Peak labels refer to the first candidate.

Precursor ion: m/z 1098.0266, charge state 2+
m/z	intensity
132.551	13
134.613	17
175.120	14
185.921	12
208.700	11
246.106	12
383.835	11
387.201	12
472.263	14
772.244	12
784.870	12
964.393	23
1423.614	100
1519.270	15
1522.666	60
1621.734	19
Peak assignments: {"175.120": "y1 +R", "964.393": "y8", "1423.614": "y13", "1522.666": "y14 +V", "1621.734": "y15 +V"}
Candidate: VAAQGFVVGAMTVGMGYSMYR (strong)
Molecular formula: C97H151N25O27S3
Calculated mass: 2194.0373 Da
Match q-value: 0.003
Neutral mass: 2194.039 Da

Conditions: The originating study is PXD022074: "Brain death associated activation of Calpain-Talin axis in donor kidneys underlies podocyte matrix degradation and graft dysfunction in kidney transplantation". The sample comes from Homo sapiens. Sample details: run type: fraction series; material: kidney cortex biopsy, pooled; fraction: gel slice 23. Proteolysis: trypsin. Acquisition was done on Q Exactive HF.